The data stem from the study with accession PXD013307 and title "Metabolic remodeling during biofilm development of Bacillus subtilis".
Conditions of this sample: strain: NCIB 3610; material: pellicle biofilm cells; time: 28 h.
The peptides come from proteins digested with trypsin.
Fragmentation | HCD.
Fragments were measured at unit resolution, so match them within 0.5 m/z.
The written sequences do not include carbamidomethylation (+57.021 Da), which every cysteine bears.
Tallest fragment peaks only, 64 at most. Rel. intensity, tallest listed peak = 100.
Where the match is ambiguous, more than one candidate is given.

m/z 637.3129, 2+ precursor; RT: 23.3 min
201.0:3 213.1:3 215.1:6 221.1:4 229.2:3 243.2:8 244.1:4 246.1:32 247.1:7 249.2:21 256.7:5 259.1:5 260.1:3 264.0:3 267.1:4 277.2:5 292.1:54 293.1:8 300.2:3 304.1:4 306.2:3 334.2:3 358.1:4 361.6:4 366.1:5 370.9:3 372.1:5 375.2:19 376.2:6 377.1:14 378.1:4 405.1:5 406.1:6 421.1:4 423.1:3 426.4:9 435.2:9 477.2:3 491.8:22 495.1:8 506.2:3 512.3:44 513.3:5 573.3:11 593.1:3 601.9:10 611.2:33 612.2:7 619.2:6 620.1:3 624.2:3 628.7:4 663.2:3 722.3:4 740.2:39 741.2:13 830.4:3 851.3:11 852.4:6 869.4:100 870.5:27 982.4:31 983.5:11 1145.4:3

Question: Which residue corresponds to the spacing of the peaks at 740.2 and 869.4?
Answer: The gap amounts to 129.2; the matching residue is glutamate (E) at residue mass 129.0.

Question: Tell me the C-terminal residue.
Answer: R (arginine).

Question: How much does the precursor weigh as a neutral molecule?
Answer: With 1.00728 as the proton mass, (m/z − 1.00728) × 2 = 1272.611 Da.

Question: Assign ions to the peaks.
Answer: y2 +AR (246.1); y3 +E (375.2); y4 +H (512.3); y5 +V (611.2); y5 2+ (306.2); y6 +E (740.2); y7 +E (869.4); y7 2+ (435.2); y8 +I (982.4); y8 2+ (491.8); y9 2+ +Y (573.3); y10 2+ +G (601.9); b3 +AGY (292.1); b4 +I (405.1); b6 +EE (663.2); y2-NH3 (229.2); y3-NH3 (358.1); y4-NH3 (495.1); y6-H2O (722.3); y7-H2O (851.3); y7-H2O 2+ (426.4); a3 (264.0); a4 (377.1); a5 (506.2); y3 isotope (376.2); y4 isotope (513.3); y5 isotope (612.2); y6 isotope (741.2); y7 isotope (870.5); y8 isotope (983.5)

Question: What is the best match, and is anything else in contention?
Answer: AGYIEEVHEAR, very high

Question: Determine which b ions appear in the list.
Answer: b3, b4 and b6.

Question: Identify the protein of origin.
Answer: HTH-type transcriptional repressor RghR (rghR, O32236), residues 67 to 77.

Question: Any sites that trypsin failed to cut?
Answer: None present.

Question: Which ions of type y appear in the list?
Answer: y2, y3, y4, y5, y6, y7, y8, y9 and y10.